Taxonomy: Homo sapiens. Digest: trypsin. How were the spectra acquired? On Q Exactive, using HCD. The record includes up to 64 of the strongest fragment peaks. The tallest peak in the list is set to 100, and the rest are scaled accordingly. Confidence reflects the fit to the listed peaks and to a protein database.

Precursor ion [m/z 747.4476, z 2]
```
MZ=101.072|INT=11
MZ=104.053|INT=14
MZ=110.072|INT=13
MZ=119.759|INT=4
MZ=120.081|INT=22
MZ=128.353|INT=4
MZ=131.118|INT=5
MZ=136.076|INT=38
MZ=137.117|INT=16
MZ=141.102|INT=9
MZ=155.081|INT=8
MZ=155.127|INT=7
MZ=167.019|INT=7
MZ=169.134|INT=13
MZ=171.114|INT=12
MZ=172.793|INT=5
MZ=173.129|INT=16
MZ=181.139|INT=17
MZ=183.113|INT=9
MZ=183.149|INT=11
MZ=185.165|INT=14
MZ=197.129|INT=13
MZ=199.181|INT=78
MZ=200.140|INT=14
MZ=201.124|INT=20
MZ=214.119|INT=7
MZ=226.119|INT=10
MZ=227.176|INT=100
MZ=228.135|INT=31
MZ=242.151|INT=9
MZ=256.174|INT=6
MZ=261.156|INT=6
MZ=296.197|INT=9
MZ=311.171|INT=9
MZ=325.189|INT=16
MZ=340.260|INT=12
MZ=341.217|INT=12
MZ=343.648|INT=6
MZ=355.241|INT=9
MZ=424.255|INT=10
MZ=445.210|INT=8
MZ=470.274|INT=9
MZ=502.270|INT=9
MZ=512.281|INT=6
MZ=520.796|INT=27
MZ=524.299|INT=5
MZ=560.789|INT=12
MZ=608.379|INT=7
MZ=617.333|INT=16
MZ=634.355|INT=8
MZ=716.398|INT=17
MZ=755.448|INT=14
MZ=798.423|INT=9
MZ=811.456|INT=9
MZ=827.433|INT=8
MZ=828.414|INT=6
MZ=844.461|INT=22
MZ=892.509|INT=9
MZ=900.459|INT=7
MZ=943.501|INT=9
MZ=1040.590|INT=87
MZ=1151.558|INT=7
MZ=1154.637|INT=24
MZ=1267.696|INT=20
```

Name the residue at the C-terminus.
K = lysine.

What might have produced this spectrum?
- ILLNPVQVFDVTK[Label:13C(6)15N(2)] (high, 99%)

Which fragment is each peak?
155.13 = y1; 256.17 = y2; 355.24 = y3; 470.27 = y4; 617.33 = y5; 716.40 = y6; 844.46 = y7; 1040.59 = y9; 520.80 = y9 2+; 1154.64 = y10; 1267.70 = y11; 634.36 = y11 2+; 227.18 = b2; 340.26 = b3; 137.12 = y1-H2O; 827.43 = y7-NH3; 512.28 = y9-NH3 2+; 199.18 = a2; 169.13 = int. PV-CO; 173.13 = int. VT-CO; 183.11 = int. VT-H2O; 197.13 = int. PV; 200.14 = int. LN-CO; 201.12 = int. VT; 228.14 = int. LN; 311.17 = int. NPV; 325.19 = int. LNP; 341.22 = int. LLN; 424.26 = int. LNPV; 101.07 = Imm-Q; 120.08 = Imm-F

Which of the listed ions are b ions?
b2 and b3.

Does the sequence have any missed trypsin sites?
The peptide contains none.